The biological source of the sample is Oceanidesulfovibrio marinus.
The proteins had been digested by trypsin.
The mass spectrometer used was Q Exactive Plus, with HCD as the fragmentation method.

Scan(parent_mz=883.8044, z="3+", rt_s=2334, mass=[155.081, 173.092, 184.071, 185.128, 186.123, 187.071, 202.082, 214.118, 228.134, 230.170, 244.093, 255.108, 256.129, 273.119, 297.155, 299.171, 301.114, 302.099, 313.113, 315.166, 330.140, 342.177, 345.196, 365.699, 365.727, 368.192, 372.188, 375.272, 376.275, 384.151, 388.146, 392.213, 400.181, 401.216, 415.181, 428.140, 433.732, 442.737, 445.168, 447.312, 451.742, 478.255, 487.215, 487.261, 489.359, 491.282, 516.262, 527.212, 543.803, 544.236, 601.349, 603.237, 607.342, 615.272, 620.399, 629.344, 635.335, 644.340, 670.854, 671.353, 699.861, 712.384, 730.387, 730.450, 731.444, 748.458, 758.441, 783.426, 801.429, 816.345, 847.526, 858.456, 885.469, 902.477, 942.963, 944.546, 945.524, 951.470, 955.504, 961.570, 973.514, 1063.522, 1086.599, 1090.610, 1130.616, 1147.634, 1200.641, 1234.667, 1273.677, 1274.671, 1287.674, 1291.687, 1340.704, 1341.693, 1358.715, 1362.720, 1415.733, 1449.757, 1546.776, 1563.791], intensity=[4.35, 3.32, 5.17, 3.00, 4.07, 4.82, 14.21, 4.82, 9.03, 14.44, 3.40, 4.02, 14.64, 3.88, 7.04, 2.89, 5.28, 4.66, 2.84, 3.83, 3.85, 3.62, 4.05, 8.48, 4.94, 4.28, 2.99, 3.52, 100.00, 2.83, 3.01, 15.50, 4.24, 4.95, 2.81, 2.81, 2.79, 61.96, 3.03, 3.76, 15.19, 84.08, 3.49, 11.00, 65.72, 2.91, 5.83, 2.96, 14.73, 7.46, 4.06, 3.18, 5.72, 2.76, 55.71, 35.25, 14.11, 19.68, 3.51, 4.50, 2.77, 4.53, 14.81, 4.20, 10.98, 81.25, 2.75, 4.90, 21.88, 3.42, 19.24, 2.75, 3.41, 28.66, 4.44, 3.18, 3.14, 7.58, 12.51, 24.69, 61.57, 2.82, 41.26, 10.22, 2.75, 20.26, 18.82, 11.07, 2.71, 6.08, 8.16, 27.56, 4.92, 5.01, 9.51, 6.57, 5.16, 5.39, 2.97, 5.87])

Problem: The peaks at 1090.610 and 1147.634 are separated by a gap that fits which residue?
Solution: A residue mass of 57.021, that of glycine (G), matches the observed gap of 57.024.

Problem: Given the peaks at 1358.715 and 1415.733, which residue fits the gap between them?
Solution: The spacing of 57.018 matches glycine (G), whose residue mass is 57.021.

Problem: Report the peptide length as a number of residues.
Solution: Length: 22 residues.

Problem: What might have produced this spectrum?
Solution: [+229.1629]-DNGITATAINSAGSGENVQMLK[+229.1629]
Est. probability: 0.99

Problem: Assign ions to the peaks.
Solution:
376.275: y(1)
748.458: y(4)
489.359: y(2)
973.514: b(8)
620.399: y(3)
1086.599: b(9)
629.344: b(4)
902.477: b(7)
1291.687: y(10)
961.570: y(6)
801.429: b(6)
1147.634: y(8)
847.526: y(5)
1200.641: b(10)
730.387: b(5)
230.170: whole tag
202.082: int NS
955.504: b(8)-H2O
1234.667: y(9)
1090.610: y(7)
1358.715: b(12)
228.134: int IN
1287.674: b(11)
297.155: int INS-H2O
1362.720: y(11)
1274.671: y(10)-NH3
1563.791: y(13)
516.262: b(3)
1449.757: y(12)
301.114: int GEN
184.071: int NS-H2O
1415.733: b(13)
1341.693: b(12)-NH3
1340.704: b(12)-H2O
783.426: b(6)-H2O
187.071: int GE
214.118: int NV
712.384: b(5)-H2O
155.081: int TA-H2O
400.181: int GENV
730.450: y(4)-H2O
186.123: int NV-CO
601.349: a(4)
345.196: b(1)
255.108: int NSA-H2O
273.119: int NSA
330.140: int NSAG
315.166: int INS
342.177: int NVQ
244.093: int EN
173.092: int TA
944.546: y(6)-NH3
945.524: a(8)
388.146: int SGEN
185.128: int AI
1546.776: y(13)-NH3
299.171: int AIN
1130.616: y(8)-NH3
1273.677: y(10)-H2O

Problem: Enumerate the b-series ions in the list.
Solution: b1, b3, b4, b5, b6, b7, b8, b9, b10, b11, b12 and b13.

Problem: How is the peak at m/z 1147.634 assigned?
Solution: The peak at m/z 1147.634 is assigned to y(8), which represents the last 8 residues (GENVQMLK), charge 1+.

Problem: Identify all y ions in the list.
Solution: y1, y2, y3, y4, y5, y6, y7, y8, y9, y10, y11, y12 and y13.